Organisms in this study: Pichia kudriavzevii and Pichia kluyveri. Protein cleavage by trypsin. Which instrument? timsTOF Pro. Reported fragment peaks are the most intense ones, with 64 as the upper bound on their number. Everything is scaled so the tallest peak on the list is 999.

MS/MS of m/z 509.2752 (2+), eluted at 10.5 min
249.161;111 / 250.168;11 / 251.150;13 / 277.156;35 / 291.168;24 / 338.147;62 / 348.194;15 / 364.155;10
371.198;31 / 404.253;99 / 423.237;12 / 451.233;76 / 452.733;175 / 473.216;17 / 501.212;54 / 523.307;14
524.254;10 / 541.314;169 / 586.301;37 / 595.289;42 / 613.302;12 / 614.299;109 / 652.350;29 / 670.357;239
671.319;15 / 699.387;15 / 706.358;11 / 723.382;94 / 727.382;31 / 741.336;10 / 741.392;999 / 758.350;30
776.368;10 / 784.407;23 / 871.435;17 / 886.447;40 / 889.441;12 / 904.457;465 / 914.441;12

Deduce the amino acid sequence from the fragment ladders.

The neutral mass is 1016.536 Da for the 2+ precursor at m/z 509.2752.

From a start of water plus a proton (19.018), the y ions read from the C-terminal end:
y(n) 291.168: +272.150 = a gap (residues unknown)
y(n) 404.253: +113.085 = L/I
y(n) 541.314: +137.061 = H
y(n) 670.357: +129.043 = E
y(n) 741.392: +71.035 = A
y(n) 904.457: +163.065 = Y
Beyond the last y ion, up to the whole peptide (MH+): 113.09 = L/I

b series, N-terminal end first, starting from the mass of a proton (1.007):
b2 277.156: +276.149 = a mass that would fit L/I + Y
b3 348.194: +71.038 = A
b5 614.299: +266.105 = a mass that would fit E + H
b6 727.382: +113.083 = L/I
b7 784.407: +57.025 = G
b8 871.435: +87.028 = S
Gap from the last b ion to MH+ - H2O: 128.10 = K

LYAEHIGSK, calculated mass 1016.529 Da, is the peptide that was matched. The masses do not tell L from I, so that choice is not read from the ladders.

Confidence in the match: 0.99
Assignments: 291.168 is y3; 404.253 is y4; 541.314 is y5; 670.357 is y6; 741.392 is y7; 371.198 is y7(2+); 904.457 is y8; 452.733 is y8(2+); 277.156 is b2; 348.194 is b3; 614.299 is b5; 727.382 is b6; 784.407 is b7; 871.435 is b8; 523.307 is y5-H2O; 652.350 is y6-H2O; 723.382 is y7-H2O; 886.447 is y8-H2O; 249.161 is a2; 586.301 is a5; 699.387 is a6; 251.150 is HI internal; 338.147 is AEH internal; 364.155 is YAE internal; 451.233 is AEHI internal; 501.212 is YAEH internal